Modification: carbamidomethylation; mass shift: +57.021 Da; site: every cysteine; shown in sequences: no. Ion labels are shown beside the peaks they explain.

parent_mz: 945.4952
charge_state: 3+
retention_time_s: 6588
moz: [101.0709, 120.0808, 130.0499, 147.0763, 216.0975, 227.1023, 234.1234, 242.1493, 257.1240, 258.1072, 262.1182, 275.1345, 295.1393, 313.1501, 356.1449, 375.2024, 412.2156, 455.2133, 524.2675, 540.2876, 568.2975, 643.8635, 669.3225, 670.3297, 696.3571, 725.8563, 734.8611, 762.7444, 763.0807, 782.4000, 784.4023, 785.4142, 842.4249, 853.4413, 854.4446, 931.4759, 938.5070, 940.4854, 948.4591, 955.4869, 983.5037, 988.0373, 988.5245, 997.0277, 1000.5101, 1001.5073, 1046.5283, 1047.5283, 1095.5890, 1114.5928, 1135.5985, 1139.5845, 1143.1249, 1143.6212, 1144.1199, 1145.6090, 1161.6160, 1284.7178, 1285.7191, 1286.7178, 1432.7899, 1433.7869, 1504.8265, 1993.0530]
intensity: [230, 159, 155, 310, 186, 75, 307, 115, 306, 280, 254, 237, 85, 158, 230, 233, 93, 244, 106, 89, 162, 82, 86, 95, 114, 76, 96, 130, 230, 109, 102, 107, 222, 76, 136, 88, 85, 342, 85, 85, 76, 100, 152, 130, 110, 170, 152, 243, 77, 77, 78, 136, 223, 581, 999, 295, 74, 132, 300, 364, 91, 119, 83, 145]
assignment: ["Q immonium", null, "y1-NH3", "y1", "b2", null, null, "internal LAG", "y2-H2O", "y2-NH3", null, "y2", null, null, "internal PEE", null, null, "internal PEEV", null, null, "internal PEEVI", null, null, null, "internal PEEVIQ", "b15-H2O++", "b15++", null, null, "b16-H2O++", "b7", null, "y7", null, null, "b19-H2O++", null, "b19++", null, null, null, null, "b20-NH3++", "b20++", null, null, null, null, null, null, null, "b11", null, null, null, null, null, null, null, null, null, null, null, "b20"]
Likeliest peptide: TNDRPSIGNLAGANSLLNALPEEVIQQ (high)
Modified residues: none
Calculated monoisotopic mass: 2833.4570 Da
Precursor mass error: +2.4 ppm
Explained intensity: 37%
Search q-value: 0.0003
Measured neutral mass: 2833.464 Da

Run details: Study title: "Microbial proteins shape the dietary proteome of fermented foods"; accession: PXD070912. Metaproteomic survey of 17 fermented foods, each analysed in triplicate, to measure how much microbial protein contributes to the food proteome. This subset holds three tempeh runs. The sample: material: tempeh; extract: SDS lysate, S-Trap tryptic peptides. Digestion enzyme: trypsin. Fragment spectra were generated by HCD and measured on Orbitrap Exploris 480.